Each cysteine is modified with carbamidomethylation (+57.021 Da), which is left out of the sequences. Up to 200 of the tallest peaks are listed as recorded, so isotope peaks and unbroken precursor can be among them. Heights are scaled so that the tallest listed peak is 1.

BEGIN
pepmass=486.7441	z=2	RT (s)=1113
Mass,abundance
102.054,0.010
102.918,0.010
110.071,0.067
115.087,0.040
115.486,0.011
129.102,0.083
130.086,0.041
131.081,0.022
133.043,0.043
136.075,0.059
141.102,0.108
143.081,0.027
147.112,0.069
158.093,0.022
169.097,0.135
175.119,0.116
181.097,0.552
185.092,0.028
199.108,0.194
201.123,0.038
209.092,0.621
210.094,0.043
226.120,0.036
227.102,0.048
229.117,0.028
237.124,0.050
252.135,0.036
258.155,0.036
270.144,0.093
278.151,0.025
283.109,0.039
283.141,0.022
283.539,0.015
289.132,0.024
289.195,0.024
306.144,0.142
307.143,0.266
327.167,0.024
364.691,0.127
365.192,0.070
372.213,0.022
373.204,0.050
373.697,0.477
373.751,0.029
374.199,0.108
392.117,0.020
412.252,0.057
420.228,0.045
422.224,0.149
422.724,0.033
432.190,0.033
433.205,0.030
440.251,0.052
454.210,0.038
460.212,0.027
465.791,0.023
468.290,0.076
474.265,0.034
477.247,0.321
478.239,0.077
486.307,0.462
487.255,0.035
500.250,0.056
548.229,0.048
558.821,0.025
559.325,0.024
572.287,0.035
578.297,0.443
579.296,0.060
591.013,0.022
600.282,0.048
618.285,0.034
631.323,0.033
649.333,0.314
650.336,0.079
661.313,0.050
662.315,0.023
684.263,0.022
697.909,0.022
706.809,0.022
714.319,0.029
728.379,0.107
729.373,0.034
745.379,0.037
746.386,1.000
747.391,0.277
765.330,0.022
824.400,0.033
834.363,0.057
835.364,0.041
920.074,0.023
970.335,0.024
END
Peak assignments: 147.112 y1 +K, 307.143 y2 +C, 420.228 y3 +L, 477.247 y4 +G, 578.297 y5 +T, 649.333 y6 +A, 746.386 y7 +P, 373.697 y7(2+), 422.224 y8(2+) +P, 227.102 b2 +EP, 129.102 y1-H2O, 130.086 y1-NH3, 289.132 y2-H2O, 631.323 y6-H2O, 728.379 y7-H2O, 364.691 y7-H2O(2+), 209.092 b2-H2O, 306.144 b3-H2O, 102.054 a1, 199.108 a2, 141.102 int. PA-CO, 169.097 int. PA, 252.135 int. PAT-H2O, 270.144 int. PAT, 327.167 int. PATG, 432.190 int. TGLC, 440.251 int. PATGL, 600.282 int. PATGLC, 133.043 C(cam) immonium, 210.094 b2-H2O iso1, 365.192 y7-H2O(2+) iso1, 374.199 y7(2+) iso1, 422.724 y8(2+) iso1, 579.296 y5 iso1, 650.336 y6 iso1, 747.391 y7 iso1
Peptide: EPPATGLCK
How sure: very high, 99%
Mods: only the fixed ones; Order not fixed by the main ion series: none

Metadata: The sample: run type: standard. Ions fragmented via HCD. Source: synthetic peptides.